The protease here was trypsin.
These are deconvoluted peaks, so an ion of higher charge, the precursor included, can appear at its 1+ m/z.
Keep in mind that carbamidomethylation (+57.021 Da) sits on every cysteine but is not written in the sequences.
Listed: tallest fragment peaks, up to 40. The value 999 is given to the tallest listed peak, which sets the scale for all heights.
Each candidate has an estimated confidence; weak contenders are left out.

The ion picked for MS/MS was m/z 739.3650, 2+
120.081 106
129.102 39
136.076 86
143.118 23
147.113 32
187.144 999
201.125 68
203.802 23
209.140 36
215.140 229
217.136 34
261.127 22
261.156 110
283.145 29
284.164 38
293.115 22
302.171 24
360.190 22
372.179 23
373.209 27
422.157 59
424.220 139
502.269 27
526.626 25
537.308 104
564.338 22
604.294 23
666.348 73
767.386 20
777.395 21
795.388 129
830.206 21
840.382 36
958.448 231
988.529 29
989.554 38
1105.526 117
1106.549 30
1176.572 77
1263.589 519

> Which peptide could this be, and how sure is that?
1. TISAFYEQ[Deamidated]LYNK - 99%

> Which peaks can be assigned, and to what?
120.08  F immonium
129.10  y_1-H2O+
136.08  Y immonium
147.11  y_1+
187.14  a_2+
201.13  internal-IS
215.14  b_2+
261.16  y_2+
284.16  b_3-H2O+
293.12  internal-YE
302.17  b_3+
372.18  internal-EQ[Deamidated]L
373.21  b_4+
422.16  internal-YEQ[Deamidated]
424.22  y_3+
502.27  b_5-H2O+
537.31  y_4+
666.35  y_5+
795.39  y_6+
958.45  y_7+
1105.53  y_8+
1176.57  y_9+
1263.59  y_10+

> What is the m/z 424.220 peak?
The signal at m/z 424.220 is annotated y_3+: the last 3 residues (YNK), charge 1+.

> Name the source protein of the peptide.
Annexin (LOC118278138, A0A9R0DZT6, Spodoptera frugiperda), residues 130 to 141; it is shared, with other genes numbering 1.